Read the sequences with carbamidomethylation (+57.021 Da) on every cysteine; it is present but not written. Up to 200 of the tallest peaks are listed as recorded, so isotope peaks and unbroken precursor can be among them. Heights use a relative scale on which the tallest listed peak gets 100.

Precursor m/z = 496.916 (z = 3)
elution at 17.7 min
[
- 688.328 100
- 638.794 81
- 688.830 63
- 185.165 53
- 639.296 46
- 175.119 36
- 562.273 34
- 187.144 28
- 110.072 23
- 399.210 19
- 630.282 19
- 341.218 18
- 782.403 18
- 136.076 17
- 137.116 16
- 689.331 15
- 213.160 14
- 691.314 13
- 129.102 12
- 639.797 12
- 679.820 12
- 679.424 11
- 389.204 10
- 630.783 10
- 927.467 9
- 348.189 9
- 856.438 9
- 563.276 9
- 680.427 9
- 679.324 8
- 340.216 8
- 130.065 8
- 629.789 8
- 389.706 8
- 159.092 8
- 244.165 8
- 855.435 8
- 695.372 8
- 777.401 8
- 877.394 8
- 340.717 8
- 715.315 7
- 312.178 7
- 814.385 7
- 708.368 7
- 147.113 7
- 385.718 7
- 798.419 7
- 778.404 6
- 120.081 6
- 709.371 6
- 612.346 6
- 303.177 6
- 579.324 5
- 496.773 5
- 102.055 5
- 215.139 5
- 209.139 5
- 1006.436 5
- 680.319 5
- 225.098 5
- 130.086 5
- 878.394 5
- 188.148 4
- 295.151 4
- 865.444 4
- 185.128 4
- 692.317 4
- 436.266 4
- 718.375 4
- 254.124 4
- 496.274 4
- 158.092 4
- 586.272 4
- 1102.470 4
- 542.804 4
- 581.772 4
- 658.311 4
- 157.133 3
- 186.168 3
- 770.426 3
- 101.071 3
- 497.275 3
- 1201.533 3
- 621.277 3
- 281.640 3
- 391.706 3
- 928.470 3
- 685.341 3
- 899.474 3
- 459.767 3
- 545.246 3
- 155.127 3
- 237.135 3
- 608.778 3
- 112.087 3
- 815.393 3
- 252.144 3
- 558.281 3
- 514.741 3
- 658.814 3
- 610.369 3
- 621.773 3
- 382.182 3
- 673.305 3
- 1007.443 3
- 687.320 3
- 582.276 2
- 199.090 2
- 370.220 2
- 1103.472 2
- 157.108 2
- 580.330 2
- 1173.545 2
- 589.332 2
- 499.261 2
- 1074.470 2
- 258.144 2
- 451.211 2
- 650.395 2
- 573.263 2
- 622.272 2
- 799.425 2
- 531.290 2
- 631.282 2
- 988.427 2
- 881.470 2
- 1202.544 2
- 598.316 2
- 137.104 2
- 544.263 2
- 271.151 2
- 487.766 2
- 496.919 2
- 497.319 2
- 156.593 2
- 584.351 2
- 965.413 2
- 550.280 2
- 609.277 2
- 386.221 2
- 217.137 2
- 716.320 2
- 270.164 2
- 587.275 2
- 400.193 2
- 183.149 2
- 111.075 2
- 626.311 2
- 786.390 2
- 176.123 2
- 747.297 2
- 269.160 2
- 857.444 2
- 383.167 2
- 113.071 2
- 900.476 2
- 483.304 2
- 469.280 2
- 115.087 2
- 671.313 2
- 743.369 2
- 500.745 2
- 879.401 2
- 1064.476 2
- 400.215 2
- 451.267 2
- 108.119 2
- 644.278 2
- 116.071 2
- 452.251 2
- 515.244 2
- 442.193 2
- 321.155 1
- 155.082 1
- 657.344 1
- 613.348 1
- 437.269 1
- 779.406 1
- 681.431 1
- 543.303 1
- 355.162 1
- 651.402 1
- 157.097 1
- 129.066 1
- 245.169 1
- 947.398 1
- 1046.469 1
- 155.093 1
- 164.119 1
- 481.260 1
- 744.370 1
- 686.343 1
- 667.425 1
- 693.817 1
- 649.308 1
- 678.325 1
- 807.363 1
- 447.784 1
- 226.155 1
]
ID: IVNREWEYSHR, 99%
Bond coverage: 10 of 10
Species: Homo sapiens
Neutral mass: 1487.726 Da
Explained peaks: 102.055 immonium E | 110.072 immonium H | 111.075 immonium H M+1 | 112.087 immonium R-17 | 136.076 immonium Y | 156.593 y2(2+) | 157.108 y1-18 | 158.092 y1-17 | 159.092 immonium W | 175.119 y1 | 176.123 y1 M+1 | 185.165 a2 | 186.168 a2 M+1 | 213.160 b2 | 225.098 internal-SH | 271.151 internal-NR | 281.640 y4(2+) | 295.151 y2-17 | 312.178 y2 | 370.220 internal-VNR | 382.182 y3-17 | 399.210 y3 | 400.193 internal-NRE | 400.215 y3 M+1 | 483.304 b4 | 496.919 precursor(3+) | 499.261 internal-VNRE | 544.263 y4-18 | 545.246 y4-17 | 562.273 y4 | 563.276 y4 M+1 | 573.263 y8-17(2+) | 581.772 y8(2+) | 582.276 y8(2+) M+1 | 584.351 a5 | 586.272 internal-NREW | 587.275 internal-NREW M+1 | 612.346 b5 | 613.348 b5 M+1 | 629.789 y9-18(2+) | 630.282 y9-17(2+) | 630.783 y9-17(2+) M+1 | 631.282 y9-17(2+) M+2 | 638.794 y9(2+) | 639.296 y9(2+) M+1 | 639.797 y9(2+) M+2 | 673.305 y5-18 | 679.324 y10-18(2+) | 679.820 y10-17(2+) | 680.319 y10-17(2+) M+1 | 688.328 y10(2+) | 688.830 y10(2+) M+1 | 689.331 y10(2+) M+2 | 691.314 y5 | 692.317 y5 M+1 | 770.426 a6 | 798.419 b6 | 799.425 b6 M+1 | 877.394 y6 | 878.394 y6 M+1 | 879.401 y6 M+2 | 899.474 a7 | 900.476 a7 M+1 | 927.467 b7 | 928.470 b7 M+1 | 988.427 y7-18 | 1006.436 y7 | 1007.443 y7 M+1

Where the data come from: Species sampled: Homo sapiens. Recorded for this sample: strain: HEK293; material: cells; extract: total proteome; method: SILAC labelling; fraction: 03. Digest: trypsin. Precursors were fragmented using HCD.